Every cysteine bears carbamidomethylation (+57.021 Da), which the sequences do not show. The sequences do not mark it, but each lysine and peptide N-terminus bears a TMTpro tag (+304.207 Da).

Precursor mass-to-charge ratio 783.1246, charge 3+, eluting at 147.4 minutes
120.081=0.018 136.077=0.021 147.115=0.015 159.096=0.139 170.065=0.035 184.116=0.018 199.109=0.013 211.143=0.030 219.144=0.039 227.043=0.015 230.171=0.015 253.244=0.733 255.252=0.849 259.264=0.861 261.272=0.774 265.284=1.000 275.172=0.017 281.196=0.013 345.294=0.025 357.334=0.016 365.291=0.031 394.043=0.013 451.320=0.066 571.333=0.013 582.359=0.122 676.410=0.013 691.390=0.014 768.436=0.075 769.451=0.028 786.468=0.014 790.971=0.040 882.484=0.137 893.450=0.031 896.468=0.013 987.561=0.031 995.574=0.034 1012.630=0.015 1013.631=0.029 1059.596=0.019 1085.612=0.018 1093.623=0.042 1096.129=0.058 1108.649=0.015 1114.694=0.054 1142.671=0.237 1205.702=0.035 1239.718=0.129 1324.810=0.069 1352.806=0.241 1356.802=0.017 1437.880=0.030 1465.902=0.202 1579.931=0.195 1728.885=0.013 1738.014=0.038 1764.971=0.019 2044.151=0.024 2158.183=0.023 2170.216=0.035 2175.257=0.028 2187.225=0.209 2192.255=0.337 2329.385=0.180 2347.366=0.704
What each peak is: 120.081 [immonium F]; 451.320 [y1]; 582.359 [y2]; 768.436 [y3]; 882.484 [y4]; 995.574 [y5]; 1013.631 [b3]; 1108.649 [y6]; 1142.671 [b4]; 1205.702 [y7]; 1239.718 [b5]; 1324.810 [a6]; 1352.806 [b6]; 1465.902 [b7]; 1579.931 [b8]; 2347.366 [precursor]
Ranking:
1. KEFEPLLNWMK 0.99
Elemental formula: C92[13C]21H178N18[15N]6O26S
Monoisotopic mass: 2346.3591 Da
Mass error: -3.1 ppm
Backbone bonds with an ion: 8 of 10
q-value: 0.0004
Source protein: Endoplasmin (Hsp90b1, G3HQM6)
Termini: one end was not made by the enzyme
Order taken from the database: K1-F3

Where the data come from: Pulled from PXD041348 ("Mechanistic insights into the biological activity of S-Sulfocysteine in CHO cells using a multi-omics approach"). The sample was prepared from Cricetulus griseus. Proteolysis was carried out with trypsin. The data come from timsTOF Pro.